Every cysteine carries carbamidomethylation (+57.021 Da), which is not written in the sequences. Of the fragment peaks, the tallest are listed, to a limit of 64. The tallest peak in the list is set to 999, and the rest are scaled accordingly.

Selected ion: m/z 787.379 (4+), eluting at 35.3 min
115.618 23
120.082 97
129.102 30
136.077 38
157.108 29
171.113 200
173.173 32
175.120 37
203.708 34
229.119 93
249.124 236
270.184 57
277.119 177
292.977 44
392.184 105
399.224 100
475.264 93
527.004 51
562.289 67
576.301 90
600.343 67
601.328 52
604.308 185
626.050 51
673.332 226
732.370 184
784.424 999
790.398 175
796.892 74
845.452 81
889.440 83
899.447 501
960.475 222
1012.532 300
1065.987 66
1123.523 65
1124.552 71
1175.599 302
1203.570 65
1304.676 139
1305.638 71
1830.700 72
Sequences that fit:
#1 FEGEPATHTQPGVQLQSNTYDLQESNVR isolated at M+1 (confidence 0.90)
Chemical formula: C134H205N39O49 | Explained intensity: 27% | From protein: Septin-6 (SEPTIN6, Q14141) | Residues: 67-94 | Protein's organism: Homo sapiens | Precursor neutral mass: 3145.487 Da (M+1 peak) | Residues the ladder does not order: F1-E2, G3-L15, Q16-Y20, S25-V27
Fragment assignments: 120.082 = imm(F); 136.077 = imm(Y); 157.108 = y1-H2O; 175.120 = y1; 249.124 = a2; 277.119 = b2; 392.184 = internal-YDL; 475.264 = y4; 604.308 = y5; 732.370 = y6; 796.892 = b15^2; 845.452 = y7; 960.475 = y8

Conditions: The specimen is from Homo sapiens. For digestion, trypsin was used. Fragmentation | HCD.